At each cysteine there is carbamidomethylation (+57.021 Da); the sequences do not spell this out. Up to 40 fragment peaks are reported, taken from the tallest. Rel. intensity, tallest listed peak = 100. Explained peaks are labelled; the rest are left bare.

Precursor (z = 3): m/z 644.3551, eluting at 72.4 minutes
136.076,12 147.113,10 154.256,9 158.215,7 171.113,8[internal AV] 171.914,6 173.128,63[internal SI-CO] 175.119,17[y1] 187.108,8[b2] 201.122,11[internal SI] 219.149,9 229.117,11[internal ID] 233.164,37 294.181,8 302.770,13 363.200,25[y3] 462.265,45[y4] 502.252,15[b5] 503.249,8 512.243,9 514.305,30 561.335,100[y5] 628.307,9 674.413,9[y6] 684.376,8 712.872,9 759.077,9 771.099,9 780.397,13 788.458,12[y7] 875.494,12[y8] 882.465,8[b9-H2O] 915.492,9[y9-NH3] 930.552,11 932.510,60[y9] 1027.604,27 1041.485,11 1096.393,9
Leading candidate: VSSIDVLDAVGSNIVVSTR
Confidence in the match: confident, 99%
Modified residues: none
Formula: C82H143N23O30
Matched intensity: 60%
Bonds covered: 10 of 18
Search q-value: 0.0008

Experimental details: The sample originates from Drosophila melanogaster. Conditions of this sample: material: flight muscle. Protein digestion was performed with trypsin. Setup: Q Exactive HF, HCD.